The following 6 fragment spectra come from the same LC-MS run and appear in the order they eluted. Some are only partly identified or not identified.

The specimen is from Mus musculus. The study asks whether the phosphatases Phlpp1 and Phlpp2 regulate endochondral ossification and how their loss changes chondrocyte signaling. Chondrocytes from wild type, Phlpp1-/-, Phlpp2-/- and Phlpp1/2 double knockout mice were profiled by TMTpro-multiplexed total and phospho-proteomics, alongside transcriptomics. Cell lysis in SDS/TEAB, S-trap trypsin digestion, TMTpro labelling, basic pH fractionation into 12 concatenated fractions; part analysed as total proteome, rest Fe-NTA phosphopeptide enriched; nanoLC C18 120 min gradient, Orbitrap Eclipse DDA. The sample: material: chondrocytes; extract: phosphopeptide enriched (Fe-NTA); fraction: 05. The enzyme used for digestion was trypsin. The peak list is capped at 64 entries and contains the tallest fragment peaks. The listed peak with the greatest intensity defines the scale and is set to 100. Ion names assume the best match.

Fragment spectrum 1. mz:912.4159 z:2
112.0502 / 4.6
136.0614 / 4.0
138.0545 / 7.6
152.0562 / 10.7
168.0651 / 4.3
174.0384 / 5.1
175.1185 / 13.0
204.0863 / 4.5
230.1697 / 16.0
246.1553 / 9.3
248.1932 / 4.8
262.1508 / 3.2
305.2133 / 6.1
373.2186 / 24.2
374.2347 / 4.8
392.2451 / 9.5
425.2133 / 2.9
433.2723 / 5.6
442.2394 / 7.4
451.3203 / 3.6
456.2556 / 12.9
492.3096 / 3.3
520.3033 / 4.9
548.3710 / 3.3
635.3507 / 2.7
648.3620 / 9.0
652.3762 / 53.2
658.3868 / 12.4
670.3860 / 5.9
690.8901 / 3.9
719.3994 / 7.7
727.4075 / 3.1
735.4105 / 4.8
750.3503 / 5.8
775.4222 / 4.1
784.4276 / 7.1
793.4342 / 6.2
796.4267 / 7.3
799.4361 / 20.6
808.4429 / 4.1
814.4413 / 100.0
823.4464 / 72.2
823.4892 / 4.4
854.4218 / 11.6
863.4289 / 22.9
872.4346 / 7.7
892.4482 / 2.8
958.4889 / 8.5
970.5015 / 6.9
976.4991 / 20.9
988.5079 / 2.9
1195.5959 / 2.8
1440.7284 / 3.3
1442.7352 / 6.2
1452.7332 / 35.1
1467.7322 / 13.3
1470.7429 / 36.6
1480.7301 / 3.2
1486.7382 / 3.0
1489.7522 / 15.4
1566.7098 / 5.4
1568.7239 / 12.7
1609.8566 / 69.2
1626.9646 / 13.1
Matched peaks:
  175.12 y1
  305.21 cleaved tag
  373.22 y3
  392.25 b1
  442.24 y4-98
  492.31 a3
  520.30 b3
  648.36 b4
  652.38 y6-98
  719.40 b5
  750.35 y6
  863.43 prec-98^2+
  976.50 b8-98
Best match: [TMTpro]-SGAQAS[Phospho]STPLS[Phospho]PTR
Conf.: 0.40
Could also be: [TMTpro]-SGAQASST[Phospho]PLS[Phospho]PTR (confidence 0.35); [TMTpro]-SGAQASS[Phospho]TPLS[Phospho]PTR (confidence 0.20)
Positional isomers that this scan does not fully resolve.

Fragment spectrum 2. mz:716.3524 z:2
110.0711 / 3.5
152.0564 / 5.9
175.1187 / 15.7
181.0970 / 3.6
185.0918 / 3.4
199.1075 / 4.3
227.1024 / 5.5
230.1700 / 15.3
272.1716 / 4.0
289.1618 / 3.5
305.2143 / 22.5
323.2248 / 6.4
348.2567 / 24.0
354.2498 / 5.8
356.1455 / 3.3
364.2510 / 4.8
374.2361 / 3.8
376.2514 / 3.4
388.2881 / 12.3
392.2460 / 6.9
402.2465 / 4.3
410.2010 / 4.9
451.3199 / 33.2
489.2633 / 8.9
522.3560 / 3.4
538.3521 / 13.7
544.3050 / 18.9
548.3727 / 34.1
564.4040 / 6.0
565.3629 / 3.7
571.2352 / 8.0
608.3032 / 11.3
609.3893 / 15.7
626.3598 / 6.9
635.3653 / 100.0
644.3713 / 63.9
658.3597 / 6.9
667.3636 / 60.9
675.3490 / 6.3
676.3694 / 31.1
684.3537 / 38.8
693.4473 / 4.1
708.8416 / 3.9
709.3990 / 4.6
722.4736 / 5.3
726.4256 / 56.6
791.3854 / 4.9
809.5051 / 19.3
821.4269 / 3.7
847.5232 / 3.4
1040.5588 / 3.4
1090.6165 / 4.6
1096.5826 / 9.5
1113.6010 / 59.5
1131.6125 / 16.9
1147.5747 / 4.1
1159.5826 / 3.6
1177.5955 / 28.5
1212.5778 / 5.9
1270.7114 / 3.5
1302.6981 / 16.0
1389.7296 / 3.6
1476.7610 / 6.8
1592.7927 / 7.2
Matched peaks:
  175.12 y1
  289.16 y2
  305.21 cleaved tag
  364.25 a1
  392.25 b1
  402.25 y3
  608.30 b3-98
  667.36 prec-98^2+
  684.35 prec-64^2+
  709.40 y6-17
  726.43 y6
Best match: [TMTpro]-SM[Oxidation]S[Phospho]PNLLNR
Conf.: 0.95
Could also be: nothing close
Mods: a TMTpro tag on the N-terminus, oxidation on M2 and phosphorylation on S3

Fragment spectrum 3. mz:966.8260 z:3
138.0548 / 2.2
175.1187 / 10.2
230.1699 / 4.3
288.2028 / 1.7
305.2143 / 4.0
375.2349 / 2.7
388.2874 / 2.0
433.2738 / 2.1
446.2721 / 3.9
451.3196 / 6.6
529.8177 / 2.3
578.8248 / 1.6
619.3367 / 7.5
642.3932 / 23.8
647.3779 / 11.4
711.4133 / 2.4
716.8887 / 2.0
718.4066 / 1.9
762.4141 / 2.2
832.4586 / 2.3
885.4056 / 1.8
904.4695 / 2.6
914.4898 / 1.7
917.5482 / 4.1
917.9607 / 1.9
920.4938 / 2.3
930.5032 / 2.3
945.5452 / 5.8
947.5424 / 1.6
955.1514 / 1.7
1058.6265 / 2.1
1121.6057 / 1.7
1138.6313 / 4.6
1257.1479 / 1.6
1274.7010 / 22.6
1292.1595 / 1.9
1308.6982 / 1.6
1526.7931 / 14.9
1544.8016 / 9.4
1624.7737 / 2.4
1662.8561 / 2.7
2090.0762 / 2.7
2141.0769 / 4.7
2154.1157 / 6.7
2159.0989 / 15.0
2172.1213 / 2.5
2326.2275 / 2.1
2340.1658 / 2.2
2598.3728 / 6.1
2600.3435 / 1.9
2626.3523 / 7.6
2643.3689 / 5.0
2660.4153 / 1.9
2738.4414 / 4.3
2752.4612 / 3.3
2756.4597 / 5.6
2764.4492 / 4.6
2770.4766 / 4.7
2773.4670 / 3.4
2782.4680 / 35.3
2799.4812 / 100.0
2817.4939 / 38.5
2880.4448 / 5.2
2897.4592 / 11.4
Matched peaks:
  451.32 y1
  529.82 y6^2+
  832.46 y4
  930.50 y12^2+
  945.55 y5
  1058.63 y6
  1274.70 y8-98
  1526.79 b10
  2172.12 y15-18
Best match: [Acetyl]-M[Oxidation]SK[TMTpro]NSEFINLS[Phospho]FLLDHEK[TMTpro]
Conf.: 0.80
Could also be: nothing close

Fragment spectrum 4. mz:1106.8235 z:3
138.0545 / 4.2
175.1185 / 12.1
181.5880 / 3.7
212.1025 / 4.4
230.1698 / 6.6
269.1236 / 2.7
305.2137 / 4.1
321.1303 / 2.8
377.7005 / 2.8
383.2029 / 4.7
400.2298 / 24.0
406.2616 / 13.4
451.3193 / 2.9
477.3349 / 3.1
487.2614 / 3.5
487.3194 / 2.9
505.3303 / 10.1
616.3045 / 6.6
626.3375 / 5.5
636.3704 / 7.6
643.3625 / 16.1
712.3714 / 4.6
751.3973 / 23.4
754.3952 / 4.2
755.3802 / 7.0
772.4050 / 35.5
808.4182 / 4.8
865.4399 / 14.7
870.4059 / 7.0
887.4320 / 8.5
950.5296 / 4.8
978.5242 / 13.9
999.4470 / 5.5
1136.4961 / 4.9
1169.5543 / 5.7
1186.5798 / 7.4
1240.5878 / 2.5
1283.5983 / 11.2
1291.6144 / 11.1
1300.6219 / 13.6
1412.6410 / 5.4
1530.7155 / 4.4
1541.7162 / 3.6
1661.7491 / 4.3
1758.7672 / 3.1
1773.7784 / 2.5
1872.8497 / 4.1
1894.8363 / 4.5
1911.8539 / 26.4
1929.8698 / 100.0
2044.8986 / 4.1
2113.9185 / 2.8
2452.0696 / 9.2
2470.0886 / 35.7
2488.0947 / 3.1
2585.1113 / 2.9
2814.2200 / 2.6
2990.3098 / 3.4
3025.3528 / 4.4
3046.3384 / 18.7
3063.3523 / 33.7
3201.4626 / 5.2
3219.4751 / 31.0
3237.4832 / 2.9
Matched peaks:
  175.12 y1
  212.10 internal PN
  269.12 internal GPN
  305.21 cleaved tag
  377.70 y6-18^2+
  383.20 y3-17
  400.23 y3
  406.26 b1
  477.33 a2
  487.32 b2-18
  505.33 b2
  626.34 y5-17
  636.37 b3
  643.36 y5
  751.40 b4
  754.40 y6-18
  755.38 y6-17
  772.41 y6
  808.42 b5
  865.44 b6
  870.41 y7-17
  887.43 y7
  950.53 a7
  978.52 b7
  999.45 y8-17
  1169.55 y10-17
  1186.58 y10
  1283.60 y11-17
  1291.61 b10-98
  1300.62 y11
  1412.64 y12-17
  1530.72 y13
  1661.75 y14
  1758.77 y15-17
  1872.85 y16
  1911.85 y17-18
  1929.87 y17
  2044.90 y18
  2113.92 y19-98
  2470.09 y23-98
  2585.11 y24-98
Best match: [TMTpro]-TVMDGGLES[Phospho]DGPNMTENGLEDESRPQR
Conf.: 0.99
Could also be: nothing close
Mods: a TMTpro tag on the N-terminus and phosphorylation on S9

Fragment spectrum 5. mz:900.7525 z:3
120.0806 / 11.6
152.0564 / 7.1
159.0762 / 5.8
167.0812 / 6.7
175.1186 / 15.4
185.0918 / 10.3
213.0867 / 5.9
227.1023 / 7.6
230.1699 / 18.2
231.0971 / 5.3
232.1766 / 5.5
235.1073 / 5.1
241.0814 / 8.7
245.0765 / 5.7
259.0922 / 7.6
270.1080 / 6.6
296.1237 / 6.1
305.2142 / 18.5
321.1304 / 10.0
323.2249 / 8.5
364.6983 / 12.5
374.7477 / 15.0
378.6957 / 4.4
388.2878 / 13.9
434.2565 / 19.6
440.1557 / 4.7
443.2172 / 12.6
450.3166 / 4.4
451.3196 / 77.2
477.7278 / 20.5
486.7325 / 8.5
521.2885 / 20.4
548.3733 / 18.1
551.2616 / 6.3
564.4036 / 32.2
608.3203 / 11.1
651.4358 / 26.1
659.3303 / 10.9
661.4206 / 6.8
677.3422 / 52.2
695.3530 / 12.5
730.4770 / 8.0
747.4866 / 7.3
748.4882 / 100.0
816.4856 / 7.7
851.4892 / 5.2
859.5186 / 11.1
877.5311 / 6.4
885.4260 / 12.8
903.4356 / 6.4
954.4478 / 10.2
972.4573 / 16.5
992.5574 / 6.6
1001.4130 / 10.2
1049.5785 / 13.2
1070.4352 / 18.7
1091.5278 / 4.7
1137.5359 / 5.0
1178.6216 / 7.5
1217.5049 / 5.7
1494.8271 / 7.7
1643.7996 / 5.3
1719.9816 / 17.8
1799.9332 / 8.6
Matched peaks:
  120.08 imm. F
  159.08 internal GT
  167.08 internal PS-18
  185.09 internal PS
  213.09 internal TE-18
  227.10 internal PE
  231.10 internal TE
  235.11 internal SF
  241.08 internal EE-18
  245.08 internal DE
  259.09 internal EE
  305.21 cleaved tag
  374.75 y4^2+
  434.26 b1
  451.32 y1
  521.29 b2
  564.40 y2
  608.32 b3
  651.44 y3
  677.34 b4-98
  730.48 y4-18
  748.49 y4
  859.52 y5-18
  877.53 y5
  903.44 b6-98
  992.56 y6
  1001.41 b6
  1049.58 y7
  1070.44 b7-18
  1137.54 b8-98
  1178.62 y8
  1217.50 b8-18
Best match: [TMTpro]-ESSS[Phospho]PESFGTEEGDEPSLK[TMTpro]
Conf.: 0.95
Could also be: nothing close
Mods: a TMTpro tag on the N-terminus, phosphorylation on S4 and a TMTpro tag on K19

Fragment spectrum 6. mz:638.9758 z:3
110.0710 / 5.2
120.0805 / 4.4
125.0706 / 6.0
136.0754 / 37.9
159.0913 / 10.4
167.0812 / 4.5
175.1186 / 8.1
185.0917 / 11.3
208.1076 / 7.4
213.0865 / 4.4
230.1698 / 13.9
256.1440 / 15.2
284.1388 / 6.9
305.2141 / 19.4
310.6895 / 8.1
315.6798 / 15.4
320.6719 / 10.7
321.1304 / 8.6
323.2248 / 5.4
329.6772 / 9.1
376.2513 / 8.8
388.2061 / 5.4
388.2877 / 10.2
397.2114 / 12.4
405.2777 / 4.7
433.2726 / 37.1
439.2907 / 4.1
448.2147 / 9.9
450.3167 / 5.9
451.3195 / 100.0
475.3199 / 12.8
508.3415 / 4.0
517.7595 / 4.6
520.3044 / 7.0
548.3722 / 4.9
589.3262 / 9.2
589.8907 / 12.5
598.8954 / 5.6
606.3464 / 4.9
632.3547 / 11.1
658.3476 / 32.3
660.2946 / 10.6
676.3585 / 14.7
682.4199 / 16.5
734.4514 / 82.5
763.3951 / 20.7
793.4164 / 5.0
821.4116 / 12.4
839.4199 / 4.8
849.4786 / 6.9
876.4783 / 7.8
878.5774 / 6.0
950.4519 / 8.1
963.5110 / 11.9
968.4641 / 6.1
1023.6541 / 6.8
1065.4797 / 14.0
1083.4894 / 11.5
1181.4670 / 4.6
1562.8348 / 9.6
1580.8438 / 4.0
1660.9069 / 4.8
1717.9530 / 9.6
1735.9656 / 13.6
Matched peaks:
  136.08 imm. Y
  159.09 imm. W
  185.09 internal DP-28
  213.09 internal DP
  256.14 internal PW-28
  284.14 internal PW
  305.21 cleaved tag
  310.69 y2-17^2+
  405.28 a1
  433.27 b1
  451.32 y1
  520.30 b2
  589.33 b3-98
  676.36 b4-98
  734.45 y3
  839.42 b5-98
  849.48 y4
  968.46 b6-98
  1083.49 b7-98
  1181.47 b7
Best match: [TMTpro]-QSS[Phospho]SYEDPWK[TMTpro]
Conf.: 0.75
Could also be: [TMTpro]-QSSS[Phospho]YEDPWK[TMTpro] (confidence 0.20)
Positional isomers that this scan does not fully resolve.